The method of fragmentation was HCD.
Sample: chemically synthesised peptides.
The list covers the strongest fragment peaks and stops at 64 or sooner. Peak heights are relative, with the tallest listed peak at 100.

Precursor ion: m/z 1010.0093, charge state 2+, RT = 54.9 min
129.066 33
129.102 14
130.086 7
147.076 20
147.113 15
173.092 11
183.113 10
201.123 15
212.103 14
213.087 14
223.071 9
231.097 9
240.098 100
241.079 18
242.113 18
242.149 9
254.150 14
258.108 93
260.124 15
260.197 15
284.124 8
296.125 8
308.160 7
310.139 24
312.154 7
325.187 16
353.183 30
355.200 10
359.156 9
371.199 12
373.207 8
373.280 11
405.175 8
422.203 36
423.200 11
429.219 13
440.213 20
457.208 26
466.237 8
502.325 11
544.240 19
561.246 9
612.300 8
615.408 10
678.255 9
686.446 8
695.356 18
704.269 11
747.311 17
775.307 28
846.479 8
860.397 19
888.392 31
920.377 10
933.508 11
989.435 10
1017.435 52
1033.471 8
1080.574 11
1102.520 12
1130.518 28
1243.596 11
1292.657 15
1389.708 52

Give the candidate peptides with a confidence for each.
  EQLSATPPDFSC[Carbamidomethyl]ALELLK [99%]

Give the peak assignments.
y(1) at 147.11; y(2) at 260.20; y(3) at 373.28; y(4) at 502.33; y(5) at 615.41; y(6) at 686.45; y(7) at 846.48; y(8) at 933.51; y(9) at 1080.57; y(11) at 1292.66; y(12) at 1389.71; y(12)^2 at 695.36; b(2) at 258.11; y(1)-H2O at 129.10; y(1)-NH3 at 130.09; b(2)-H2O at 240.10; b(2)-NH3 at 241.08; b(3)-H2O at 353.18; b(4)-H2O at 440.21; b(6)-H2O at 612.30; int(AT) at 173.09; int(LS-H2O) at 183.11; int(LS) at 201.12; int(PD) at 213.09; int(SAT-H2O) at 242.11; int(QL) at 242.15; int(SAT) at 260.12; int(PPD) at 310.14; int(LSAT) at 373.21; int(PPDF) at 457.21; int(PPDFS) at 544.24; int(PDFSC[Carbamidomethyl]A) at 678.26; int(PPDFSC[Carbamidomethyl]) at 704.27

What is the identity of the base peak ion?
Ion b(2)-H2O is the peak at m/z 240.098: the first 2 residues (EQ), charge 1+ after loss of water.

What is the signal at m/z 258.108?
The peak at m/z 258.108 comes from b(2), that is, the first 2 residues (EQ), charge 1+.